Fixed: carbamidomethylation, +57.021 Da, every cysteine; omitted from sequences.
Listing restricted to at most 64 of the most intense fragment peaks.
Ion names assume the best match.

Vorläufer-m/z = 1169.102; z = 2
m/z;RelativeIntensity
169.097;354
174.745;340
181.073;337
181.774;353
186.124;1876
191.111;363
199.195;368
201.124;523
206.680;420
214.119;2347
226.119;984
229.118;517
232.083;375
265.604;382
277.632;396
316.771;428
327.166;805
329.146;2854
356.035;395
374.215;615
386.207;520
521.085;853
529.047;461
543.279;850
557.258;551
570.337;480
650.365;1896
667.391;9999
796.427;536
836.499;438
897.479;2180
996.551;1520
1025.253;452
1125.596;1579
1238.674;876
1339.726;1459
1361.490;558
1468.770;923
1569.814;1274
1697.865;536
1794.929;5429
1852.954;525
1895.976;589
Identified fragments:
- a2, 186.124
- VT internal, 201.124
- b2, 214.119
- PQ internal, 226.119
- DI internal, 229.118
- TPQ internal, 327.166
- b3, 329.146
- y3, 374.215
- b5, 543.279
- PQTET internal, 557.258
- y5, 570.337
- y6-NH3, 650.365
- y6, 667.391
- y7, 796.427
- y8, 897.479
- y9, 996.551
- y10, 1125.596
- y11, 1238.674
- y12, 1339.726
- y13, 1468.770
- y14, 1569.814
- y15, 1697.865
- y16, 1794.929
- y17, 1895.976
Likeliest peptide: NVDITPQTETLEVTEPPVRQA [0.99]
Bonds covered: 16 of 20
Source protein: Electron transfer flavoprotein subunit beta (etfb-1, Q9TXI4)
Location: 213-233
Neutral mass: 2336.189 Da
Termini: one end was not made by the enzyme
Order taken from the database: N1-V2, P17-V18, R19-A21

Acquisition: Sample: Caenorhabditis elegans. Experimental condition: strain: syp-4::ha(ie29); gfp::cosa-1(meIs8); genotype: HA-tagged SYP-4, GFP-tagged COSA-1; material: meiotic nuclei from germline; time: young adult (48 hours after L1); medium: peptone-enriched nematode growth medium with E. coli OP50; treatment: bait: anti-HA antibody (SYP-4::HA); extract: anti-HA immunoprecipitation, in-gel digestion. Proteolytic enzyme: chymotrypsin.